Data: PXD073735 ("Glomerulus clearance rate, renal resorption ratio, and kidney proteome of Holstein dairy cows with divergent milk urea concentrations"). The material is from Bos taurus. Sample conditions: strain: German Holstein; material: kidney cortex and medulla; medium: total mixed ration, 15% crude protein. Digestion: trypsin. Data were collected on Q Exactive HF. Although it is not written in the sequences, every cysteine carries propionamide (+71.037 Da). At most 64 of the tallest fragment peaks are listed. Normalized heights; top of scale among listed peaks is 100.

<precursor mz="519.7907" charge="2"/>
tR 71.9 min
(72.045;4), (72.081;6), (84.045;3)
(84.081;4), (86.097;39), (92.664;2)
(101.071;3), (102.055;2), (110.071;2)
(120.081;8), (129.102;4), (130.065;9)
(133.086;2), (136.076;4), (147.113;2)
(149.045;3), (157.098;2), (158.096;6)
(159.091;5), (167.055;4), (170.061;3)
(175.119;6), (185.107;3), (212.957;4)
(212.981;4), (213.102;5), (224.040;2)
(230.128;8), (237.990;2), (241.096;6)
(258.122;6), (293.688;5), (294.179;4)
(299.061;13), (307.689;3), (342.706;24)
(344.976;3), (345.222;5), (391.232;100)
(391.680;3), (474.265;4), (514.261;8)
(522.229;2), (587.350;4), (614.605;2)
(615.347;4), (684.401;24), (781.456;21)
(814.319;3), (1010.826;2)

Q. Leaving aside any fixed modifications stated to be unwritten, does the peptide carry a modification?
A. No modifications to list.

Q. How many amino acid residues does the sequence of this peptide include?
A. Length: 9 residues.

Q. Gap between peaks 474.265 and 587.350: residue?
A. The observed gap, 113.085, agrees with the residue mass of leucine or isoleucine (L/I), 113.084.

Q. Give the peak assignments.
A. imm E-H2O 84.045, imm L/I 86.097, imm E 102.055, imm W 159.091, y1 175.119, a2 230.128, b2 258.122, y5 2+ 294.179, y6 2+ 342.706, y3 345.222, y7 2+ 391.232, y4 474.265, y5 587.350, y6 684.401, y7 781.456

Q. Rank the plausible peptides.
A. WAPPLELGR
Probability correct: 0.99
Not ruled out: none